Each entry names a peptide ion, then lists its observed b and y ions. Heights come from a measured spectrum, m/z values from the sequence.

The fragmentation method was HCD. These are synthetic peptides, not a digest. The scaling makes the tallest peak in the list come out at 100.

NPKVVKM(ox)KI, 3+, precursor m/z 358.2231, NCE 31
-----
* 132.102 -> 16 y1
* 212.103 -> 4 b2
* 260.197 -> 31 y2
* 268.167 -> 2 y4(2+)
* 317.701 -> 5 y5(2+)
* 340.198 -> 9 b3
* 367.236 -> 11 y6(2+)
* 407.232 -> 42 y3
* 431.283 -> 41 y7(2+)
* 439.266 -> 16 b4
* 479.810 -> 100 y8(2+)
* 535.327 -> 37 y4
* 634.396 -> 39 y5
* 733.464 -> 51 y6
* 861.559 -> 19 y7
-----

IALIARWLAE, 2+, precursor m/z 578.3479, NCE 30
-----
* 148.060 -> 41 y1
* 185.128 -> 96 b2
* 219.098 -> 46 y2
* 298.213 -> 55 b3
* 412.761 -> 9 b7(2+)
* 638.435 -> 9 b6
* 674.362 -> 15 y5
* 745.399 -> 100 y6
* 824.514 -> 34 b7
* 858.483 -> 80 y7
* 937.598 -> 38 b8
* 971.567 -> 84 y8
* 1008.635 -> 17 b9
* 1042.604 -> 49 y9
-----

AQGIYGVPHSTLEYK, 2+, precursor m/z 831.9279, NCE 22
-----
* 147.113 -> 3 y1
* 200.103 -> 12 b2
* 257.124 -> 18 b3
* 310.176 -> 13 y2
* 370.208 -> 20 b4
* 439.219 -> 3 y3
* 487.751 -> 2 y8(2+)
* 533.272 -> 7 b5
* 552.303 -> 2 y4
* 590.293 -> 4 b6
* 647.327 -> 10 y11(2+)
* 653.350 -> 2 y5
* 689.362 -> 31 b7
* 703.869 -> 5 y12(2+)
* 732.380 -> 30 y13(2+)
* 740.383 -> 4 y6
* 758.875 -> 2 b14(2+)
* 796.409 -> 4 y14(2+)
* 877.441 -> 3 y7
* 923.473 -> 3 b9
* 974.494 -> 100 y8
* 1073.563 -> 6 y9
* 1111.553 -> 1 b11
* 1130.584 -> 27 y10
* 1224.637 -> 3 b12
* 1293.647 -> 43 y11
* 1353.680 -> 10 b13
* 1406.731 -> 2 y12
* 1463.753 -> 12 y13
* 1516.743 -> 3 b14
-----

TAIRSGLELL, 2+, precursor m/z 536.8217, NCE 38
-----
* 132.102 -> 17 y1
* 173.092 -> 6 b2
* 245.186 -> 10 y2
* 442.277 -> 4 b4
* 586.331 -> 8 b6
* 699.415 -> 22 b7
* 787.467 -> 3 y7
* 828.457 -> 100 b8
* 900.551 -> 7 y8
* 941.541 -> 7 b9
* 971.588 -> 1 y9
-----

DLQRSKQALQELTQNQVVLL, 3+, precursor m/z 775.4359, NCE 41
-----
* 132.102 -> 22 y1
* 229.118 -> 42 b2
* 245.186 -> 100 y2
* 428.735 -> 10 b7(2+)
* 464.254 -> 15 b8(2+)
* 513.278 -> 36 b4
* 520.796 -> 21 b9(2+)
* 584.825 -> 15 b10(2+)
* 600.310 -> 23 b5
* 649.347 -> 75 b11(2+)
* 705.889 -> 50 b12(2+)
* 728.405 -> 36 b6
* 756.412 -> 38 b13(2+)
* 820.442 -> 44 b14(2+)
* 856.464 -> 32 b7
* 877.463 -> 44 b15(2+)
* 927.501 -> 29 b8
* 941.492 -> 30 b16(2+)
* 1040.585 -> 40 b9
* 1168.643 -> 21 b10
* 1297.686 -> 20 b11
-----

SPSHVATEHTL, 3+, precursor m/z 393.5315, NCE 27
-----
* 132.102 -> 20 y1
* 185.092 -> 23 b2
* 205.095 -> 8 b4(2+)
* 233.150 -> 53 y2
* 254.629 -> 15 b5(2+)
* 290.148 -> 9 b6(2+)
* 300.653 -> 4 y5(2+)
* 336.172 -> 3 y6(2+)
* 370.208 -> 37 y3
* 385.706 -> 4 y7(2+)
* 409.183 -> 75 b4
* 454.235 -> 44 y8(2+)
* 473.723 -> 12 b9(2+)
* 497.751 -> 89 y9(2+)
* 499.251 -> 20 y4
* 508.251 -> 24 b5
* 524.246 -> 11 b10(2+)
* 546.278 -> 100 y10(2+)
* 579.289 -> 7 b6
* 600.299 -> 69 y5
* 671.336 -> 88 y6
* 770.404 -> 43 y7
* 809.379 -> 15 b8
* 907.463 -> 5 y8
* 994.495 -> 5 y9
-----

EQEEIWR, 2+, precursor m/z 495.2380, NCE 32
-----
* 175.119 -> 46 y1
* 258.108 -> 8 b2
* 361.198 -> 100 y2
* 474.282 -> 44 y3
* 603.325 -> 49 y4
* 732.367 -> 88 y5
-----

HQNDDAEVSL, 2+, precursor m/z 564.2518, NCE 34
-----
* 110.071 -> 7 immonium H
* 132.102 -> 21 y1
* 219.134 -> 58 y2
* 266.125 -> 15 b2
* 305.614 -> 2 b5(2+)
* 318.202 -> 2 y3
* 341.133 -> 2 b6(2+)
* 380.168 -> 3 b3
* 495.195 -> 7 b4
* 498.704 -> 1 b9(2+)
* 610.222 -> 21 b5
* 681.259 -> 33 b6
* 810.301 -> 100 b7
* 909.370 -> 18 b8
* 996.402 -> 2 b9
-----

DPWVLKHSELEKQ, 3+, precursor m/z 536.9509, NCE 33
-----
* 147.076 -> 100 y1
* 213.087 -> 43 b2
* 275.171 -> 36 y2
* 399.166 -> 42 b3
* 404.214 -> 12 y3
* 435.719 -> 28 y7(2+)
* 438.740 -> 2 b7(2+)
* 482.256 -> 6 b8(2+)
* 498.235 -> 14 b4
* 499.767 -> 20 y8(2+)
* 517.298 -> 14 y4
* 546.777 -> 4 b9(2+)
* 556.309 -> 42 y9(2+)
* 603.319 -> 2 b10(2+)
* 605.843 -> 65 y10(2+)
* 611.319 -> 5 b5
* 667.841 -> 4 b11(2+)
* 698.883 -> 51 y11(2+)
* 731.888 -> 4 b12(2+)
* 733.373 -> 19 y6
* 747.409 -> 2 y12(2+)
* 870.432 -> 16 y7
* 998.527 -> 5 y8
* 1111.611 -> 4 y9
-----

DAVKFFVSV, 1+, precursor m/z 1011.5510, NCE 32
-----
* 187.071 -> 28 b2
* 205.118 -> 4 y2
* 286.140 -> 39 b3
* 414.235 -> 25 b4
* 561.303 -> 100 b5
* 708.372 -> 63 b6
* 726.419 -> 25 y6
* 807.440 -> 36 b7
* 825.487 -> 4 y7
* 894.472 -> 8 b8
-----

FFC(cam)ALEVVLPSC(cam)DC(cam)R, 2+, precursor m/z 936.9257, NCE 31
-----
* 175.119 -> 4 y1
* 295.144 -> 8 b2
* 335.150 -> 29 y2
* 450.177 -> 2 y3
* 455.175 -> 16 b3
* 526.212 -> 8 b4
* 639.296 -> 7 b5
* 697.239 -> 4 y5
* 768.339 -> 8 b6
* 794.292 -> 100 y6
* 867.407 -> 8 b7
* 907.376 -> 46 y7
* 966.475 -> 2 b8
* 1006.444 -> 48 y8
* 1105.513 -> 29 y9
* 1234.555 -> 29 y10
* 1347.640 -> 11 y11
* 1418.677 -> 7 y12
-----